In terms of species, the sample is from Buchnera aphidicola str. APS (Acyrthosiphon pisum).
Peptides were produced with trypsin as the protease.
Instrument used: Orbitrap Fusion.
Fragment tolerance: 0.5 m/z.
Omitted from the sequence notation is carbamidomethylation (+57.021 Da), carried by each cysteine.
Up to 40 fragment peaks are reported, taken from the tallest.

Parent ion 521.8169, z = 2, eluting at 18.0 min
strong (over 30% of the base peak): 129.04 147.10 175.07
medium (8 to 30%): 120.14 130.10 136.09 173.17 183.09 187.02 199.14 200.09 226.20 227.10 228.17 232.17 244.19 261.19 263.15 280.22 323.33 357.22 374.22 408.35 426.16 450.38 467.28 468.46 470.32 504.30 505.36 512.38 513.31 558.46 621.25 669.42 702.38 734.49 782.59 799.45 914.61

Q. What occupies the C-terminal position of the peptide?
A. K, that is, lysine.

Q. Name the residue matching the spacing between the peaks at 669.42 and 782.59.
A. Gap: 113.17 | Match: leucine or isoleucine (L/I) | Residue mass: 113.08

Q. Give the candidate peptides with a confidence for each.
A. KDIQLALNK (confidence 99%)

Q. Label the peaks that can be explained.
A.
129.04  y1-H2O
147.10  y1
226.20  b2-H2O
244.19  b2
261.19  y2
357.22  b3
374.22  y3
467.28  b4-H2O
558.46  y5
669.42  b6
782.59  b7
799.45  y7
914.61  y8